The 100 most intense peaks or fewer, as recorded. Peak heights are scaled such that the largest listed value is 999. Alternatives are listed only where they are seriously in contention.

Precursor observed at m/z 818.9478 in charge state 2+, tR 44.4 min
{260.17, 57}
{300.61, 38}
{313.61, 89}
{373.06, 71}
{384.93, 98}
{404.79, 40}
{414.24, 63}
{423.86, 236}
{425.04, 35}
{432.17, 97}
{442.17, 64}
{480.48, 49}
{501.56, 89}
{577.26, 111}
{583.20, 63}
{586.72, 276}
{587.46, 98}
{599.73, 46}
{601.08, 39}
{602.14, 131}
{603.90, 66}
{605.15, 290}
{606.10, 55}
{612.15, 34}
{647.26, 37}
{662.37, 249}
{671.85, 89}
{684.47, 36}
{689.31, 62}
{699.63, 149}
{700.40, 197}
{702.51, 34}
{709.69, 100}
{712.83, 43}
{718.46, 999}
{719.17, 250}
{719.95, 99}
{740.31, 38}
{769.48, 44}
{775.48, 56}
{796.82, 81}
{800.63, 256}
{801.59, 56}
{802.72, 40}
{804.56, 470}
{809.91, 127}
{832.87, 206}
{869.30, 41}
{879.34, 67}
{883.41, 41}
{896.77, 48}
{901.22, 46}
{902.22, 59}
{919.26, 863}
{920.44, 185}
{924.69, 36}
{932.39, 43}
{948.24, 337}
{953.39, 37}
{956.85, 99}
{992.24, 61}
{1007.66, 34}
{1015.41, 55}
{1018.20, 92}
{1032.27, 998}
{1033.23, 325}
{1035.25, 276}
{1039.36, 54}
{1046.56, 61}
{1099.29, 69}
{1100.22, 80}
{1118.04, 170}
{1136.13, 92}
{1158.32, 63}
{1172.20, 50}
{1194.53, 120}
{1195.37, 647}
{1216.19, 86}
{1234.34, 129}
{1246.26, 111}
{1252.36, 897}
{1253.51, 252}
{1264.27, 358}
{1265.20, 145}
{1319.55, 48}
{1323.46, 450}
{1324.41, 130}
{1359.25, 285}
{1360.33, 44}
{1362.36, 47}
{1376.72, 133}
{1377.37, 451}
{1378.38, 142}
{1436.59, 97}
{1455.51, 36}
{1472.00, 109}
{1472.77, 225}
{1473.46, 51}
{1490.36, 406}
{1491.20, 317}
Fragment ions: 260.17: y2 | 373.06: y3 | 602.14: y5 | 689.31: y6 | 804.56: y7 | 919.26: y8 | 1032.27: y9 | 1195.37: y10 | 1252.36: y11 | 1323.46: y12 | 662.37: y12 2+ | 1436.59: y13 | 384.93: b4 | 442.17: b5 | 605.15: b6 | 948.24: b9 | 1035.25: b10 | 1136.13: b11 | 1264.27: b12 | 1377.37: b13 | 1490.36: b14 | 901.22: y8-H2O | 902.22: y8-NH3 | 1015.41: y9-NH3 | 1234.34: y11-H2O | 423.86: b5-H2O | 1246.26: b12-H2O | 1473.46: b14-NH3 | 577.26: a6 | 718.46: y13 2+ or b7 | 809.91: parent-H2O 2+ | 425.04: b5-H2O isotope | 606.10: b6 isotope | 920.44: y8 isotope | 1033.23: y9 isotope | 1253.51: y11 isotope | 1265.20: b12 isotope | 1324.41: y12 isotope | 1378.38: b13 isotope | 1491.20: b14 isotope
Top hit: SILAGYLDDSTQILK - 99%
Molecular formula: C73H121N17O25; Precursor mass error: +5.6 ppm; Backbone bonds with an ion: 13 of 14; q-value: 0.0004; Species: Trichococcus patagoniensis; Residues the ladder does not order: S1-I2

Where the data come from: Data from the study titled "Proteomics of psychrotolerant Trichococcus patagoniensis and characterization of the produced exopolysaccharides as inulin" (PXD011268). This sample is of Trichococcus patagoniensis origin. Conditions of this sample: strain: DSM 18806T; material: cells; treatment: growth at 30 °C; extract: French press lysate, in-gel tryptic digest; fraction: gel slice c. The enzyme used for digestion was trypsin. Fragmentation was carried out by CID, with LTQ Orbitrap as the instrument. The fragment scans are low resolution (about ±0.5 m/z).